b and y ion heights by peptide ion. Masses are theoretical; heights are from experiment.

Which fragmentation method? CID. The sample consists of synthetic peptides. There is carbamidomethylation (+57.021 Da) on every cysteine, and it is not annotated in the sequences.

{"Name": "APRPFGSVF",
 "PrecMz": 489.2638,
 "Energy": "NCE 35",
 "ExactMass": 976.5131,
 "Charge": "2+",
 "mzs": [166.086,265.155,325.198,357.190,406.724,453.745,569.319,626.341,653.329,713.373,809.430,812.441],
 "intensities": [320,100,90,80,730,40,50,50,90,290,20,1000],
 "ann": ["y1","y2","b3","b7(2+)","b8(2+)","y8(2+)","b5","b6","y6","b7","y7","b8"]}

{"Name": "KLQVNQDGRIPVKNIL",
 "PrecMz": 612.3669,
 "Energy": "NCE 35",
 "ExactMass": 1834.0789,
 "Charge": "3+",
 "mzs": [242.186,245.186,342.226,356.211,359.229,370.245,469.313,487.324,505.329,520.286,562.843,576.828,583.356,586.392,625.354,674.888,683.445,711.415,733.428,738.936,795.957,796.529,797.457,826.442,852.499,853.999,1009.652,1152.648],
 "intensities": [30,40,10,50,20,20,40,60,770,100,270,150,10,20,30,320,320,10,150,1000,130,170,370,660,80,620,20,30],
 "ann": ["b2","y2","y6(2+)","b6(2+)","y3","b3","b4","y4","y9(2+)","b9(2+)","y10(2+)","b10(2+)","b5","y5","b11(2+)","b12(2+)","y6","b6","y13(2+)","b13(2+)","b14(2+)","y7","y14(2+)","b7","b15(2+)","y15(2+)","y9","b10"]}

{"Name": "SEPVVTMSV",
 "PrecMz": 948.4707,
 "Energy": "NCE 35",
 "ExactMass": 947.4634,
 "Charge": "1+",
 "mzs": [314.135,336.159,413.203,437.206,512.271,536.275,613.319,635.343,732.396,744.360,831.392],
 "intensities": [31,21,52,42,312,177,219,21,1000,896,698],
 "ann": ["b3","y3","b4","y4","b5","y5","b6","y6","y7","b7","b8"]}

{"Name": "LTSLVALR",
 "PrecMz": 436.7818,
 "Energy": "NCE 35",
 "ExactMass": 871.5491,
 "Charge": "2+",
 "mzs": [175.119,215.139,286.200,288.203,302.171,329.716,359.240,380.240,415.255,458.309,514.324,571.393,585.361,658.425,698.445,759.472],
 "intensities": [218,513,13,179,26,51,397,103,346,346,244,115,141,1000,64,77],
 "ann": ["y1","b2","y5(2+)","y2","b3","y6(2+)","y3","y7(2+)","b4","y4","b5","y5","b6","y6","b7","y7"]}

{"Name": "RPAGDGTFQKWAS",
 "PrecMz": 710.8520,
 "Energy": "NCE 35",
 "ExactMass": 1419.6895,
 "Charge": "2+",
 "mzs": [254.161,325.198,363.166,434.222,465.725,491.261,497.247,529.773,554.268,584.275,619.320,622.812,632.801,655.316,658.331,766.388,802.384,867.436,924.457,930.443,1039.484,1058.538,1096.506,1167.543],
 "intensities": [40,20,30,10,20,60,220,40,10,20,40,1000,30,80,980,50,150,20,150,410,10,360,20,40],
 "ann": ["b2","b3","y3","y7(2+)","b9(2+)","y4","b5","b10(2+)","b6","y11(2+)","y5","b11(2+)","y12(2+)","b7","b12(2+)","y6","b8","y7","y8","b9","y9","b10","y10","y11"]}

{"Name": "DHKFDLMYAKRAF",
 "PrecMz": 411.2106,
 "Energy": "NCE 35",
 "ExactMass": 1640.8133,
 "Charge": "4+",
 "mzs": [166.086,198.124,237.123,252.478,253.093,261.163,264.632,296.682,322.145,333.853,372.195,374.508,378.214,378.687,381.188,393.224,421.218,443.734,444.208,463.916,469.240,492.919,500.276,509.603,521.319,525.739,528.257,557.789,561.258,592.357,625.305,631.324,643.283,738.874,755.420,756.367,887.408],
 "intensities": [22,22,22,22,165,33,44,55,231,44,33,802,176,143,66,1000,55,275,264,286,33,406,505,66,154,44,66,242,11,121,33,99,22,22,88,44,11],
 "ann": ["y1","y5(3+)","y2","y6(3+)","b2","y4(2+)","b4(2+)","y5(2+)","b5(2+)","y8(3+)","y9(3+)","b9(3+)","y6(2+)","b6(2+)","b3","y3","y10(3+)","y7(2+)","b7(2+)","y11(3+)","b11(3+)","b12(3+)","y8(2+)","y12(3+)","y4","b8(2+)","b4","y9(2+)","b9(2+)","y5","b10(2+)","y10(2+)","b5","b12(2+)","y6","b6","b7"]}

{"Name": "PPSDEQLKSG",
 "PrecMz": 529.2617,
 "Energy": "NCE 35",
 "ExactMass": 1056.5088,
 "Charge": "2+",
 "mzs": [163.071,195.113,282.145,291.166,397.172,404.250,432.209,448.230,480.735,491.746,654.273,661.352,767.357,776.378,863.411,895.452,960.463],
 "intensities": [50,20,20,110,190,40,20,110,350,570,140,90,1000,20,60,390,150],
 "ann": ["y2","b2","b3","y3","b4","y4","y8(2+)","b8(2+)","y9(2+)","b9(2+)","b6","y6","b7","y7","y8","b8","y9"]}